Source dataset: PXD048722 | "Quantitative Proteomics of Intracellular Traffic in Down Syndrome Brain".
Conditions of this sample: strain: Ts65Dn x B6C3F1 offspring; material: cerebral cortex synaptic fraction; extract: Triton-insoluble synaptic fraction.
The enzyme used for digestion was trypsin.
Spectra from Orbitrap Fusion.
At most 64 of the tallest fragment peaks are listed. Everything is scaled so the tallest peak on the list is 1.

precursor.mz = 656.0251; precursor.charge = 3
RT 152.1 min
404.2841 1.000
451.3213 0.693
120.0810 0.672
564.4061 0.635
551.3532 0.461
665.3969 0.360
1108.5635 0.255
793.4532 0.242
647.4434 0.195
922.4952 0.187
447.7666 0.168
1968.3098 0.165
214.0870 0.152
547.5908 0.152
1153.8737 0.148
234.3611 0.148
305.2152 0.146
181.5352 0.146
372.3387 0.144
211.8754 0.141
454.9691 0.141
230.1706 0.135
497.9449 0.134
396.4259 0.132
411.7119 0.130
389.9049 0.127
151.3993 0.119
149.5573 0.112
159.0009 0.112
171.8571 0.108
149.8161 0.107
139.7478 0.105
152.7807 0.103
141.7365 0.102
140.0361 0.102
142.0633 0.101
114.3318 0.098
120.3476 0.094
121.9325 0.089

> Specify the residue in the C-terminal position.
Lysine, K.

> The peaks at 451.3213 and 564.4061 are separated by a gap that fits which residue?
The spacing comes out at 113.0848. That corresponds to leucine or isoleucine (L/I), residue mass 113.0841.

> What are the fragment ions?
451.3213 -> y1 +K(tmtpro), 564.4061 -> y2 +L, 404.2841 -> b1 +(tmtpro)-V, 551.3532 -> b2 +F, 665.3969 -> b3 +N, 793.4532 -> b4 +Q, 922.4952 -> b5 +E, 1108.5635 -> b7 +GE, 647.4434 -> y3-CH4SO, 120.0810 -> immonium F, 305.2152 -> whole tag

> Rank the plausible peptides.
(tmtpro)-VFNQEGEFM(ox)LK(tmtpro)
Match confidence: 99%

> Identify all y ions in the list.
y1 and y2.

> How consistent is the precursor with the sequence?
We calculate m/z 656.0248, so the error is +0.4 ppm.